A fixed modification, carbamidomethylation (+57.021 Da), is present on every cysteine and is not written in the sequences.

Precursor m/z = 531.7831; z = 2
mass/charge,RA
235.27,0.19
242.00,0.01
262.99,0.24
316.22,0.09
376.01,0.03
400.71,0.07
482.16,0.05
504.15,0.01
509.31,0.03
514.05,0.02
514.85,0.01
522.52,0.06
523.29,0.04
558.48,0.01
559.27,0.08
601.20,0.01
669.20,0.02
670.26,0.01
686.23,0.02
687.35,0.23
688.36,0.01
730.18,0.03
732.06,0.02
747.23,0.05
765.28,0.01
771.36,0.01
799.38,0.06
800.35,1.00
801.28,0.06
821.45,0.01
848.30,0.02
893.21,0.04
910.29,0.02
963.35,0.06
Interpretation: VYLQNEYK(+6) (confident)
Modified residues: a heavy SILAC label on K8
Molecular formula: C43[13C]6H73N11O15
Monoisotopic mass: 1061.5489 Da
Cleavages seen: 6 of 7
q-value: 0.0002
Species: Mus musculus
Assignments: a2 = 235.27, b2 = 262.99, y2 = 316.22, b3 = 376.01, y6²⁺ = 400.71, y7²⁺ = 482.16, b4 = 504.15, y4 = 559.27, y5-H2O = 669.20, y5 = 687.35, y5 iso1 = 688.36, b6-NH3 = 730.18, b6 = 747.23, y6 = 800.35, y6 iso1 = 801.28, b7-NH3 = 893.21, b7 = 910.29, y7 = 963.35

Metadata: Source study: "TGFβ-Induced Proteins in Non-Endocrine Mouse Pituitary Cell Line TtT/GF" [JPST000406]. Source organism: Mus musculus. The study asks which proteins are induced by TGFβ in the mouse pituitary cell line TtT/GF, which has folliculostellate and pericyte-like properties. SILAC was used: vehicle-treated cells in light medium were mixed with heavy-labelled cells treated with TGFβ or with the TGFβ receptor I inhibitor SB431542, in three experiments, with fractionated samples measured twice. Conditions of this sample: strain: TtT/GF; material: cultured cells; silac mix: vehicle (light) and SB431542 TGFβ receptor I inhibitor (heavy); fraction: fraction 11. The digesting enzyme was trypsin. Spectra were acquired on LTQ Orbitrap. Expect fragment mass errors of up to 0.5 m/z.